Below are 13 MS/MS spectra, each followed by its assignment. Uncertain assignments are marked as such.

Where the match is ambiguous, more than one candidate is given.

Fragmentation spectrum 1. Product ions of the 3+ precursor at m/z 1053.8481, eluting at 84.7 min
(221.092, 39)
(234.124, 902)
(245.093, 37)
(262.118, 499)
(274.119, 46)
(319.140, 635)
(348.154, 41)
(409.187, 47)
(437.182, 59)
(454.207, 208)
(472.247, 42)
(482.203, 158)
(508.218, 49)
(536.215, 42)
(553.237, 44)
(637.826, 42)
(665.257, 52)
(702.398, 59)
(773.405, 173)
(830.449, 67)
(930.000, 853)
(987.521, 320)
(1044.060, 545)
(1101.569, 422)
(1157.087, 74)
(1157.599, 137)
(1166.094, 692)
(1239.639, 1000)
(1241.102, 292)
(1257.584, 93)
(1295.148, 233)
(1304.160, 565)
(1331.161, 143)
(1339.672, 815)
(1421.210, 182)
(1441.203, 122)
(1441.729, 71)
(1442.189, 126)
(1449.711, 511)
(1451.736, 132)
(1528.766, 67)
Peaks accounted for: 221.092 int(GY), 234.124 a_2, 262.118 b_2, 319.140 b_3, 348.154 int(AEF), 454.207 a_4, 482.203 b_4, 553.237 b_5, 637.826 y_11²⁺, 702.398 y_6, 773.405 y_14²⁺, 930.000 y_17²⁺, 987.521 y_18²⁺, 1044.060 y_19²⁺, 1101.569 y_20²⁺, 1157.087 y_21-H2O²⁺, 1157.599 y_21-NH3²⁺, 1166.094 y_21²⁺, 1239.639 y_22²⁺, 1295.148 y_23-H2O²⁺, 1304.160 y_23²⁺, 1331.161 y_24-NH3²⁺, 1339.672 y_24²⁺, 1421.210 y_25²⁺, 1441.203 y_26-NH3²⁺, 1441.729 y_13-NH3, 1449.711 y_26²⁺, 1528.766 y_14-NH3
Proposed sequence: [Carbamidomethyl]-GFGYAEFEDLDSLLSALSLNEESLGNRR (confidence 0.30)

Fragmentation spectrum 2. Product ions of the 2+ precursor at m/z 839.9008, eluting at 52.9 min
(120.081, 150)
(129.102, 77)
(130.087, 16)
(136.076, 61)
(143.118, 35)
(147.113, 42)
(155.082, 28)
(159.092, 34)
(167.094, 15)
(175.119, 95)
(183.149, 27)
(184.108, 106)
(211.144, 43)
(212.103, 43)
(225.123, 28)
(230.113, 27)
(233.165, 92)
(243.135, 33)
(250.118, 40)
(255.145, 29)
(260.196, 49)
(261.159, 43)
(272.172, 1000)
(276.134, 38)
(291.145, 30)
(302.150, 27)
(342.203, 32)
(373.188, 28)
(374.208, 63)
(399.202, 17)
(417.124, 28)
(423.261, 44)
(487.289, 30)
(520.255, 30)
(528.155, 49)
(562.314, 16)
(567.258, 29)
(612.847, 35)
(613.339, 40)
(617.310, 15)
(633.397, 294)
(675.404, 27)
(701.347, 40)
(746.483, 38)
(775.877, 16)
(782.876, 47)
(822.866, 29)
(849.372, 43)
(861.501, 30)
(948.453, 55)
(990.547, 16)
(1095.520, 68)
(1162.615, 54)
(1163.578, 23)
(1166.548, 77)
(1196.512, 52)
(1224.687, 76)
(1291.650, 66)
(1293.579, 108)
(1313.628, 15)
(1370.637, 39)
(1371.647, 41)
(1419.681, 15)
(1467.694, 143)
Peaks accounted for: 120.081 imm F, 155.082 int(PG), 175.119 y_1, 184.108 a_2, 212.103 b_2, 255.145 y_2-NH3, 272.172 y_2, 276.134 int(GFA), 291.145 b_3-H2O, 302.150 int(PGF), 373.188 int(PGFA), 399.202 int(PPGF), 520.255 int(PGFAF), 567.258 b_6-NH3, 617.310 int(PPGFAF), 782.876 y_13²⁺, 849.372 y_6, 948.453 y_7, 1095.520 y_8, 1166.548 y_9, 1313.628 y_10, 1370.637 y_11, 1371.647 y_11 isotope, 1467.694 y_12
Proposed sequence: NPPGFAFVEFED[Carbamidomethyl]PR (confidence 0.25) or NPPGFAFVE[Carbamidomethyl]FEDPR (confidence 0.25) or NPPGFAFVEFE[Carbamidomethyl]DPR (confidence 0.25)
Same sequence; the site is what is uncertain.

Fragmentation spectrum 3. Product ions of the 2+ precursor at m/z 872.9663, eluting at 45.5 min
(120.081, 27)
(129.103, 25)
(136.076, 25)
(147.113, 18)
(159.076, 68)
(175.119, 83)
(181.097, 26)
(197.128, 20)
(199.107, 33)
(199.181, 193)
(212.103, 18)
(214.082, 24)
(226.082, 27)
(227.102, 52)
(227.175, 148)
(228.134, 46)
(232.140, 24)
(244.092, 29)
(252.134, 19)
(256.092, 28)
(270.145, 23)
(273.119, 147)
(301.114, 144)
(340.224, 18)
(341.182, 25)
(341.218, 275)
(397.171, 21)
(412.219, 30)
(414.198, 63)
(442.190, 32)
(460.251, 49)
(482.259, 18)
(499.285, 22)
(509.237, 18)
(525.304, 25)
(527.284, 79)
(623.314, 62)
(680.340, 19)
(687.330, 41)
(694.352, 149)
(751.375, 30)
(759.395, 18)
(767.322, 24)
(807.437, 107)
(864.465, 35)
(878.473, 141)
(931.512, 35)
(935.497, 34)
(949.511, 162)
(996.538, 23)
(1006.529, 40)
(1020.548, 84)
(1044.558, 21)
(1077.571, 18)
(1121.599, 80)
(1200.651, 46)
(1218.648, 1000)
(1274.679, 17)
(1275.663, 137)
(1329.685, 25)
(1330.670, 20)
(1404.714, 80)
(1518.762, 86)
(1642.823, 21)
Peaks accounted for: 136.076 imm Y, 175.119 y_1, 181.097 int(PT-H2O), 199.107 int(PT), 199.181 a_2, 227.175 b_2, 228.134 int(IN), 252.134 int(PTA-H2O), 270.145 int(PTA), 273.119 y_2-NH3, 301.114 int(NE[Carbamidomethyl]), 341.182 int(PTAA), 341.218 b_3, 412.219 int(PTAAA), 414.198 int(INE[Carbamidomethyl]), 460.251 y_4, 499.285 a_4, 525.304 int(PTAAAI), 527.284 b_4, 623.314 y_5, 694.352 y_6, 751.375 y_14-NH3²⁺, 807.437 y_7, 878.473 y_8, 949.511 y_9, 1020.548 y_10, 1121.599 y_11, 1218.648 y_12, 1404.714 y_13, 1518.762 y_14
Proposed sequence: IINE[Carbamidomethyl]PTAAAIAYGLDR (confidence 0.75)

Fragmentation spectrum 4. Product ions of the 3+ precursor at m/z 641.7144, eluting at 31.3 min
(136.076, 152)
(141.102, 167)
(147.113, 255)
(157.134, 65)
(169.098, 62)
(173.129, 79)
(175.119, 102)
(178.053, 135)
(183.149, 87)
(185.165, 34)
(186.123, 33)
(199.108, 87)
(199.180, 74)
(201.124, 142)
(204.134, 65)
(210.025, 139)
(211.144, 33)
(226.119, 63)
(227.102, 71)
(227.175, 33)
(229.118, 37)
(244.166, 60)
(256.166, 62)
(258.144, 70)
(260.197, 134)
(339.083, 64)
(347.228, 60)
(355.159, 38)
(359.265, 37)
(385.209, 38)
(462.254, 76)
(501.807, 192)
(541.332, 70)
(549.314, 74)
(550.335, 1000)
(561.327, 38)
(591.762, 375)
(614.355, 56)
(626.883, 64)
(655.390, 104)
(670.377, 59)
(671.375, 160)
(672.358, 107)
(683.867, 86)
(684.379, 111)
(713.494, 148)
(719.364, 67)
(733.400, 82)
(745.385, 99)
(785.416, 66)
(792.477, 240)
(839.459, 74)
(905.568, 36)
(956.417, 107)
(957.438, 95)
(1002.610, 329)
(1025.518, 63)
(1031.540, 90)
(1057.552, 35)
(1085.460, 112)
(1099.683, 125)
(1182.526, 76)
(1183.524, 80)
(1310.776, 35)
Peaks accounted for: 147.113 y_1, 260.197 y_2, 359.265 y_3, 626.883 y_13²⁺, 671.375 b_6, 683.867 b_14²⁺, 713.494 y_7, 733.400 b_15²⁺, 839.459 b_8, 1025.518 b_10
Proposed sequence: K[Carbamidomethyl]TVGVEPAADGKGVVVVIK (confidence 0.60) or [Carbamidomethyl]-KTVGVEPAADGKGVVVVIK (confidence 0.10)
Same sequence; the site is what is uncertain.

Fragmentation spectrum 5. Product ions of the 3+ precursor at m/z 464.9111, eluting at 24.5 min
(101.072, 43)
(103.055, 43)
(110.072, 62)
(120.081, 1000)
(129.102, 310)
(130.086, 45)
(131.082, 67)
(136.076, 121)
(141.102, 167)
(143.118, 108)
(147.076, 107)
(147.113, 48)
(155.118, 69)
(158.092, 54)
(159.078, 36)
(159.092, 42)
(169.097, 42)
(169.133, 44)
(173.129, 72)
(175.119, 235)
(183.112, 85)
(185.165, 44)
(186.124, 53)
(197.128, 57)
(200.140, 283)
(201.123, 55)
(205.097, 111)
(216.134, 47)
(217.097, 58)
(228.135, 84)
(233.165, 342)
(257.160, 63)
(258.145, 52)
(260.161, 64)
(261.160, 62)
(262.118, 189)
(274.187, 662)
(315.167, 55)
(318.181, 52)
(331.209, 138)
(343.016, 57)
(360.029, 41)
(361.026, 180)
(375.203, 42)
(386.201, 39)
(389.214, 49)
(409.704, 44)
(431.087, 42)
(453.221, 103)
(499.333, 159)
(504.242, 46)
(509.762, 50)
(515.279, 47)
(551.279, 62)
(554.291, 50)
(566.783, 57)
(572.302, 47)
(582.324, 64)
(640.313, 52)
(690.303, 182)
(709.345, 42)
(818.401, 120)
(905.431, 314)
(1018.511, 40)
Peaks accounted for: 120.081 imm F, 158.092 y_1-NH3, 173.129 int(LS-CO), 175.119 y_1, 183.112 int(LS-H2O), 200.140 int(NL-CO), 201.123 int(LS), 216.134 int(SK), 228.135 int(NL), 233.165 a_2, 257.160 y_2-NH3, 261.160 b_2, 262.118 int(FN), 274.187 y_2, 315.167 int(KE[Carbamidomethyl]), 375.203 b_3, 389.214 y_3, 409.704 y_6²⁺, 453.221 y_7²⁺, 504.242 y_4, 509.762 y_8²⁺, 515.279 int(LSKE[Carbamidomethyl]), 566.783 y_9²⁺, 640.313 y_10²⁺, 690.303 y_5, 818.401 y_6, 905.431 y_7, 1018.511 y_8
Proposed sequence: LFNLSKE[Carbamidomethyl]DDVR (confidence 0.70)

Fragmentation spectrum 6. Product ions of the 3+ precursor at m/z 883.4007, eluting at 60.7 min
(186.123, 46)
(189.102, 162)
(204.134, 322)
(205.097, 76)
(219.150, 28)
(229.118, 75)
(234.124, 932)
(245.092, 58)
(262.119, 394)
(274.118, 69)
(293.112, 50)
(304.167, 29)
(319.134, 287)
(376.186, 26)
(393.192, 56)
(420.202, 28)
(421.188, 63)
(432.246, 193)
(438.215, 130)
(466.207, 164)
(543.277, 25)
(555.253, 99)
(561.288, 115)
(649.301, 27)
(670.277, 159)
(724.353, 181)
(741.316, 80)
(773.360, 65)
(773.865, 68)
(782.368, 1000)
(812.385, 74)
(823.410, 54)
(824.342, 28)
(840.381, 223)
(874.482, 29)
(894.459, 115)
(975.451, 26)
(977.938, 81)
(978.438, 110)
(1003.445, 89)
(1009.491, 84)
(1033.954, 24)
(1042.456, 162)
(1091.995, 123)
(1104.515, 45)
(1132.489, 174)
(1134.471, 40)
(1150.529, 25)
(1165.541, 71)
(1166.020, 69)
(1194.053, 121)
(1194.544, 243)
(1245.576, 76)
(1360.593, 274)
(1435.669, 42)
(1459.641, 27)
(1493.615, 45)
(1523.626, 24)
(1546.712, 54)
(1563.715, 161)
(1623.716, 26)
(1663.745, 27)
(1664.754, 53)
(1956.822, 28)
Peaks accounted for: 186.123 y_2-H2O, 204.134 y_2, 205.097 int(FG), 229.118 int(VE), 234.124 a_2, 262.119 b_2, 293.112 int(YE), 304.167 int(GFV), 376.186 int(FVE), 432.246 y_4, 438.215 a_4, 466.207 b_4, 543.277 y_5-H2O, 555.253 int(PRDAD), 561.288 y_5, 670.277 int(PRDADD), 724.353 y_6, 773.360 y_14-H2O²⁺, 773.865 y_14-NH3²⁺, 782.368 y_14²⁺, 823.410 y_7, 894.459 y_8, 977.938 y_17²⁺, 978.438 y_17²⁺ isotope, 1009.491 y_9, 1033.954 y_18-NH3²⁺, 1042.456 y_18²⁺, 1091.995 y_19²⁺, 1165.541 y_20²⁺, 1194.053 y_21²⁺, 1194.544 y_21²⁺ isotope, 1546.712 y_14-NH3, 1563.715 y_14
Proposed sequence: [Carbamidomethyl]-GFGFVEFEDPRDADDAVYELDGK (confidence 0.70)

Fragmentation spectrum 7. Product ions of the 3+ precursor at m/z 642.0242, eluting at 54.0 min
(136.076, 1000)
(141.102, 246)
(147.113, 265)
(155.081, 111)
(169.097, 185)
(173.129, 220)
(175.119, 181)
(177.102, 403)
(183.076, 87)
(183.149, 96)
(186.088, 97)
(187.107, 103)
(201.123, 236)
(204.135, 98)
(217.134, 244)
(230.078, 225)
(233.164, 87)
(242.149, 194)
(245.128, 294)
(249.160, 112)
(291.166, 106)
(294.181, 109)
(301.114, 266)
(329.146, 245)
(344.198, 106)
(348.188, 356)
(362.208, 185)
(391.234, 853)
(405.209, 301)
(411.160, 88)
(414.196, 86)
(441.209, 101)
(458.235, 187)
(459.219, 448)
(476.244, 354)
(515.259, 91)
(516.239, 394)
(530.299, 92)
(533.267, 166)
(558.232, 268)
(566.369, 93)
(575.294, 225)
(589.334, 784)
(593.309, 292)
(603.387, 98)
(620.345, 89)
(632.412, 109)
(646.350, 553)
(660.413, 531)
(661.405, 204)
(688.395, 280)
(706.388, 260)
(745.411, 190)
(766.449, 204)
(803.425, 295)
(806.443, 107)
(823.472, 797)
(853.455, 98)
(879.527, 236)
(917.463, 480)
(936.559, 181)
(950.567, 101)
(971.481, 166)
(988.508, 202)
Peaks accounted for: 136.076 imm Y, 141.102 b_2-H2O²⁺, 147.113 y_1, 186.088 int(AN), 230.078 int(ND), 242.149 int(IQ), 301.114 int(AND), 329.146 int(NDV), 344.198 int(LTF-H2O), 348.188 y_3, 362.208 int(LTF), 414.196 int(LAND), 458.235 y_4-H2O, 459.219 y_4-NH3, 476.244 y_4, 530.299 b_4-NH3, 589.334 y_5, 632.412 a_5, 660.413 b_5, 688.395 y_6, 803.425 y_7, 806.443 b_6-NH3, 823.472 b_6, 917.463 y_8, 936.559 b_7, 971.481 y_9-NH3, 988.508 y_9
Proposed sequence: [Carbamidomethyl]-KLTFLYLANDVIQNSK (confidence 0.40) or K[Carbamidomethyl]LTFLYLANDVIQNSK (confidence 0.30)
Same sequence; the site is what is uncertain.

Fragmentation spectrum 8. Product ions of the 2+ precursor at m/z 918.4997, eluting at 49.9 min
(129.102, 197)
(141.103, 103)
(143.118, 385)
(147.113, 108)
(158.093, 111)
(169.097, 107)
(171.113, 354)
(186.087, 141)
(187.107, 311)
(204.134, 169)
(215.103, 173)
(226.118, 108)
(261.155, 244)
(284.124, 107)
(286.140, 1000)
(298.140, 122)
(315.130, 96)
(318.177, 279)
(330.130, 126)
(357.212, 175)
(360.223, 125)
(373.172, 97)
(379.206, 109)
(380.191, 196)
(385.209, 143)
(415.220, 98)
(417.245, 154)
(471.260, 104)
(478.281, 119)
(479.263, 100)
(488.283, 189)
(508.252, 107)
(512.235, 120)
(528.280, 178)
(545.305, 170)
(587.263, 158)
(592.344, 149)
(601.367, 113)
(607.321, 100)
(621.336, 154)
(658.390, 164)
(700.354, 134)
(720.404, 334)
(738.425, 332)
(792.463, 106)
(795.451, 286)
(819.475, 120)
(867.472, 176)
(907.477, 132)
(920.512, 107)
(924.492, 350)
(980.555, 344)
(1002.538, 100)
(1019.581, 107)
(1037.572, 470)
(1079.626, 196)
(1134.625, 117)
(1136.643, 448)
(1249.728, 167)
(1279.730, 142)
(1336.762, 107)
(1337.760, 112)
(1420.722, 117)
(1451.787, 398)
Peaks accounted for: 129.102 y_1-H2O, 143.118 a_2, 147.113 y_1, 171.113 b_2, 187.107 int(DV-CO), 215.103 int(DV), 261.155 y_2, 286.140 b_3, 330.130 int(DVD), 357.212 a_4, 360.223 y_3, 385.209 b_4, 415.220 int(VDSL), 471.260 y_4-NH3, 488.283 y_4, 587.263 b_6, 601.367 y_5, 700.354 b_7, 795.451 y_6, 924.492 y_7, 1037.572 y_8, 1136.643 y_9, 1249.728 y_10, 1336.762 y_11, 1337.760 y_11 isotope, 1451.787 y_12
Proposed sequence: GLDVDSLVIEH[Carbamidomethyl]IQVNK (confidence 0.45) or GLDVDSLVIE[Carbamidomethyl]HIQVNK (confidence 0.20) or GLDVDSLVIEHIQVNK[Carbamidomethyl] (confidence 0.10)
Same sequence; the site is what is uncertain.

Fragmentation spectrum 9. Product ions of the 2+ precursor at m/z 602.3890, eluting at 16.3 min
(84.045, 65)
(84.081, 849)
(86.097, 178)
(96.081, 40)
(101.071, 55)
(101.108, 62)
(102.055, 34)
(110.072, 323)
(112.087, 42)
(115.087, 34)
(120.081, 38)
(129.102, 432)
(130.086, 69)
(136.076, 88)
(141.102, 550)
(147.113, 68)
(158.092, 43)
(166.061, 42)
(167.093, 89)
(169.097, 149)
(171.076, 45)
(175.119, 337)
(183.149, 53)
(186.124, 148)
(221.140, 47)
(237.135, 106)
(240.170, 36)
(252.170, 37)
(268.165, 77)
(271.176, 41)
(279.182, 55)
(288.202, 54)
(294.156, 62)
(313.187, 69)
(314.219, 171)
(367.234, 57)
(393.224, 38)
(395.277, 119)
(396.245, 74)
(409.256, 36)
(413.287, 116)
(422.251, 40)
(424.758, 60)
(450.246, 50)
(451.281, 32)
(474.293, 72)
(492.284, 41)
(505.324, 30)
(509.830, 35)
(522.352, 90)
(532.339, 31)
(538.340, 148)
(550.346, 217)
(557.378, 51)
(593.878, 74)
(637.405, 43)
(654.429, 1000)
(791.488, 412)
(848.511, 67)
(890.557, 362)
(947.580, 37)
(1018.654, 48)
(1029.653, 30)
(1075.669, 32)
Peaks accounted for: 84.081 imm K-NH3, 86.097 imm L/I, 101.108 imm K, 110.072 imm H, 112.087 imm R-NH3, 141.102 int(PA-CO), 158.092 y_1-NH3, 169.097 int(PA), 175.119 y_1, 186.124 b_1, 237.135 int(VH), 268.165 int(PAV), 271.176 y_2-NH3, 288.202 y_2, 314.219 b_2, 367.234 int(PAVV), 395.277 b_3-H2O, 396.245 y_7²⁺, 409.256 b_7²⁺, 413.287 b_3, 509.830 y_9²⁺, 522.352 a_4, 532.339 b_4-H2O, 550.346 b_4, 557.378 y_5, 593.878 prec-NH3²⁺, 637.405 y_6-NH3, 654.429 y_6, 791.488 y_7, 890.557 y_8, 1018.654 y_9, 1029.653 b_9
Proposed sequence: [Carbamidomethyl]-KKVHPAVVIR (confidence 0.40) or K[Carbamidomethyl]KVHPAVVIR (confidence 0.20) or KK[Carbamidomethyl]VHPAVVIR (confidence 0.10)
Same sequence; the site is what is uncertain.

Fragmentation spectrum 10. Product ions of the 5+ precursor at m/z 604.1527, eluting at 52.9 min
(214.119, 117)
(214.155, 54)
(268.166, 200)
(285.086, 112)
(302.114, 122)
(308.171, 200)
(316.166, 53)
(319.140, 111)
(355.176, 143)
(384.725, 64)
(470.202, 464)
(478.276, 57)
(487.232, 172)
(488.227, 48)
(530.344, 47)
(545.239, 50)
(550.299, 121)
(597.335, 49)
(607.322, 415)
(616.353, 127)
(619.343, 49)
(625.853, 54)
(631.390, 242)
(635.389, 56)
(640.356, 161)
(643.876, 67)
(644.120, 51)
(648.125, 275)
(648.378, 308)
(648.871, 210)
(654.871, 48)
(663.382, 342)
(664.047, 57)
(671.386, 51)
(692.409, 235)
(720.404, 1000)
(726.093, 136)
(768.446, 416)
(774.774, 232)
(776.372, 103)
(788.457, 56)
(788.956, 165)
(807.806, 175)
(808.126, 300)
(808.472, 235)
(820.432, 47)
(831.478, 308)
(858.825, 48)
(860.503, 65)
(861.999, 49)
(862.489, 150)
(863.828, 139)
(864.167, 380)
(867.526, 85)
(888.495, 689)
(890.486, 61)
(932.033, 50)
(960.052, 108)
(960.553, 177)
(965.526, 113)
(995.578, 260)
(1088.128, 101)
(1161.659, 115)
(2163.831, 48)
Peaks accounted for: 214.119 b_2, 268.166 int(PAV), 384.725 y_6²⁺, 530.344 y_4, 631.390 y_5, 664.047 y_17³⁺, 671.386 int(PAVFK[Carbamidomethyl]A), 692.409 int(PIRPDI), 768.446 y_6, 774.774 y_19³⁺, 807.806 y_20³⁺, 831.478 y_21³⁺, 863.828 y_22³⁺, 864.167 y_22³⁺ isotope, 867.526 y_7, 960.052 y_16²⁺, 960.553 y_16²⁺ isotope, 995.578 y_17²⁺, 1088.128 y_18²⁺, 1161.659 y_19²⁺
Proposed sequence: NVTLPAVFK[Carbamidomethyl]APIRPDIVNFVHTNLRK (confidence 0.40)

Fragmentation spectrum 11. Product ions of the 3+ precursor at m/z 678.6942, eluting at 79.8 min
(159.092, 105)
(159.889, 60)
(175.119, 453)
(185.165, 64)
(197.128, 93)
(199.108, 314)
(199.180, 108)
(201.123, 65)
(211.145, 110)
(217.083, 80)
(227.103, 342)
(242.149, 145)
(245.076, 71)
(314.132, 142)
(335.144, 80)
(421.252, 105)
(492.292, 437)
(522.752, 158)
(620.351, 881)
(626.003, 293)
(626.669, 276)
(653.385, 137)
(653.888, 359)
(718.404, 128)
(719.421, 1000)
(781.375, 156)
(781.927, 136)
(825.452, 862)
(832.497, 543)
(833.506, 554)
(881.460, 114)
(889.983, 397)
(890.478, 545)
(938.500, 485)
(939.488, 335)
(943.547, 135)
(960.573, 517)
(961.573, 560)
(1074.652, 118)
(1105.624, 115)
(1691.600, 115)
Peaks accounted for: 175.119 y_1, 199.108 int(PE-CO), 211.145 int(PL), 217.083 int(ES), 227.103 int(PE), 242.149 int(IQ), 314.132 int(SPE), 421.252 y_3, 492.292 y_4, 620.351 y_5, 626.003 y_16³⁺, 719.421 y_6, 781.927 y_13²⁺, 825.452 y_14²⁺, 832.497 y_7, 833.506 y_7 isotope, 881.460 y_15-NH3²⁺, 889.983 y_15²⁺, 890.478 y_15²⁺ isotope, 938.500 y_16²⁺, 943.547 y_8-NH3, 960.573 y_8, 961.573 y_8 isotope
Proposed sequence: ASPESQEPLIQLVQAFVR with a sodium ion in place of a proton (+21.982 Da); the site is not settled (confidence 0.90)

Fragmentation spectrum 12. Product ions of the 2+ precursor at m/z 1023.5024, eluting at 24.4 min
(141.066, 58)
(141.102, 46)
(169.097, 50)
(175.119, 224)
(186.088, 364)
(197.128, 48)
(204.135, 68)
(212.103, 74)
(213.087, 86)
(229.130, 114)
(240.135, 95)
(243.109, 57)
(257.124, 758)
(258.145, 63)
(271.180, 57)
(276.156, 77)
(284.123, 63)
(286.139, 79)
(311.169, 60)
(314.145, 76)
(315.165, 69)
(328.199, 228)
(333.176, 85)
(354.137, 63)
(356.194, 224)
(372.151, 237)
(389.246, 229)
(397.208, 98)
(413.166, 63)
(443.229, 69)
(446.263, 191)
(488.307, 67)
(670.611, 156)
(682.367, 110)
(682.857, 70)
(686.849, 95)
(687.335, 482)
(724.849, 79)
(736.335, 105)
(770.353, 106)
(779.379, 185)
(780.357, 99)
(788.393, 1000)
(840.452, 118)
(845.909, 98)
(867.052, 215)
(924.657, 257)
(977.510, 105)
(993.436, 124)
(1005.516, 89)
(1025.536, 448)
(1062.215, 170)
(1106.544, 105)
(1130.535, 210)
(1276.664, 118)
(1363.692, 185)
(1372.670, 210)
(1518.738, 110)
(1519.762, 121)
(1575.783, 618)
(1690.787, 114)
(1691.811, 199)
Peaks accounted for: 186.088 b_3, 213.087 int(DP), 229.130 a_4, 257.124 b_4, 258.145 y_2-H2O, 276.156 y_2, 286.139 int(AVD), 328.199 a_5, 356.194 b_5, 389.246 y_3, 488.307 y_4, 779.379 y_14-H2O²⁺, 788.393 y_14²⁺, 840.452 y_7, 845.909 y_15²⁺, 977.510 y_8, 1106.544 y_9, 1276.664 y_11, 1363.692 y_12, 1575.783 y_14, 1690.787 y_15
Proposed sequence: GGAAVDPDSGLEHSAH[Carbamidomethyl]VLEK (confidence 0.60) or GGAAVDPDSGLEHSAHVLEK[Carbamidomethyl] (confidence 0.05) or GGAAVDPDSGLEH[Carbamidomethyl]SAHVLEK (confidence 0.05)
Same sequence; the site is what is uncertain.

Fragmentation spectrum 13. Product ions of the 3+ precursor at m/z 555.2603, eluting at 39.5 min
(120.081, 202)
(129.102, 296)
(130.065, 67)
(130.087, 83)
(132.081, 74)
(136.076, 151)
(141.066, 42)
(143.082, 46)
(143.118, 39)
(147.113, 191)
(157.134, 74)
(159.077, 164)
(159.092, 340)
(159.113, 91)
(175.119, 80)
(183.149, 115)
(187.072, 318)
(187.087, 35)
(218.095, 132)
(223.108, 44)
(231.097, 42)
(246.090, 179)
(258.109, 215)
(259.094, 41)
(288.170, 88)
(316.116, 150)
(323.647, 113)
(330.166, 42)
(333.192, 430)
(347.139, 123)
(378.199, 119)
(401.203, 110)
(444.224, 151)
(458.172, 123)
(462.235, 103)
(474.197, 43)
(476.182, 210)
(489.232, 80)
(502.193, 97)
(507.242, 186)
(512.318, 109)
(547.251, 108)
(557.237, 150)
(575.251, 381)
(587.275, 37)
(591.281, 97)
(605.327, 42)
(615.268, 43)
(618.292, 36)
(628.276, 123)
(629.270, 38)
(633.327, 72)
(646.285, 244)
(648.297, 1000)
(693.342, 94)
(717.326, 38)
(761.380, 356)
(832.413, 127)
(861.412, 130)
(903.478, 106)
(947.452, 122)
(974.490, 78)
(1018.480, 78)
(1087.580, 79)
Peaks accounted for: 129.102 y_1-H2O, 130.087 y_1-NH3, 143.082 int(AA), 147.113 y_1, 159.077 int(AD-CO), 159.092 imm W, 187.072 int(AD), 218.095 a_2, 223.108 y_3-NH3²⁺, 231.097 int(TE), 246.090 b_2, 258.109 int(AAD), 259.094 int(EE), 316.116 int(GEE), 330.166 int(TEV), 333.192 y_2, 347.139 b_3, 401.203 int(ATEV), 444.224 y_3-H2O, 458.172 b_4-H2O, 462.235 y_3, 476.182 b_4, 502.193 int(GEEW), 547.251 a_5, 557.237 b_5-H2O, 575.251 b_5, 591.281 y_4, 618.292 a_6, 628.276 b_6-H2O, 646.285 b_6, 648.297 y_5, 717.326 b_7, 761.380 y_6, 832.413 y_7, 947.452 y_8, 1018.480 y_9
Proposed sequence: [Carbamyl]-MATEVAADALGEEWK (confidence 0.65)

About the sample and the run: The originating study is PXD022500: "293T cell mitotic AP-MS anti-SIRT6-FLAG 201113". Organism(s): Homo sapiens. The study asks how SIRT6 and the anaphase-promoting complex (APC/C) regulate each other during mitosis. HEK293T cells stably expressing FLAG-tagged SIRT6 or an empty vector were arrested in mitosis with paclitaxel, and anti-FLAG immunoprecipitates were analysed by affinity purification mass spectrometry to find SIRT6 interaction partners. Recorded for this sample: strain: HEK293T; material: cells; treatment: paclitaxel (mitotic arrest); time: mitosis; medium: DMEM with 10% fetal bovine serum; extract: anti-FLAG immunoprecipitation, in-gel digest. The peptides come from proteins digested with trypsin. Mass spectrometer: Q Exactive HF. Fragmentation method: HCD.